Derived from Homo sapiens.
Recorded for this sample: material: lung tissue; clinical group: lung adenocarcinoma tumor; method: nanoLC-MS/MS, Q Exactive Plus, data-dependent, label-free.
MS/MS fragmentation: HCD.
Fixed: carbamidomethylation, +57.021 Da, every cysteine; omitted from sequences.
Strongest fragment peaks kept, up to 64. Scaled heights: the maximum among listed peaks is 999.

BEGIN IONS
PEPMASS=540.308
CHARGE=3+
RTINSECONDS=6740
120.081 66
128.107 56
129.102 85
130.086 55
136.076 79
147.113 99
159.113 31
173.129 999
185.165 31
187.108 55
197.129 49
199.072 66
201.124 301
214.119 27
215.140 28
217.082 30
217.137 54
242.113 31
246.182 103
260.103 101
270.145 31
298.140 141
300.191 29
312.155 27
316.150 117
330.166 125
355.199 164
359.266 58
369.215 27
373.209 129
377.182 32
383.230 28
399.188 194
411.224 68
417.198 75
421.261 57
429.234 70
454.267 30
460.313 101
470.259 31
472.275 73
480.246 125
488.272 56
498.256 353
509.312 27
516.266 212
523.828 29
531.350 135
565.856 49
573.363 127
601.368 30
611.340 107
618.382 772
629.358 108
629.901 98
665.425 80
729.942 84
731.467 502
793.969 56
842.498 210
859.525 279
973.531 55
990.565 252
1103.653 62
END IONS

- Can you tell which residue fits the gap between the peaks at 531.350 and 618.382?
  They sit 87.032 apart, and that matches serine (S) (residue mass 87.032).

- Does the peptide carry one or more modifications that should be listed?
  No.

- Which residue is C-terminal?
  Lysine, K.

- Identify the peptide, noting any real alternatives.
  SIESVIMQISATLVK (0.99)

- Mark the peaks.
  173.129 is a2 | 618.382 is y6 | 731.467 is y7 | 498.256 is b5-H2O | 201.124 is b2 | 859.525 is y8 | 990.565 is y9 | 516.266 is b5 | 842.498 is y8-NH3 | 399.188 is b4-H2O | 298.140 is ESV-H2O internal | 531.350 is y5 | 373.209 is ISAT internal | 330.166 is b3 | 316.150 is ESV internal | 611.340 is b6-H2O | 246.182 is y2 | 460.313 is y4 | 147.113 is y1 | 129.102 is y1-H2O | 417.198 is b4 | 429.234 is IESV internal | 199.072 is ES-H2O internal | 1103.653 is y10 | 359.266 is y3 | 421.261 is y8-H2O 2+ | 488.272 is a5 | 187.108 is SV internal | 130.086 is y1-NH3 | 973.531 is y9-NH3 | 197.129 is TL-H2O internal | 159.113 is SV-CO internal | 217.082 is ES internal | 300.191 is SVI internal | 215.140 is TL internal | 312.155 is b3-H2O

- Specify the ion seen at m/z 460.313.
  The ion at m/z 460.313 is y4, corresponding to the last 4 residues (TLVK), charge 1+.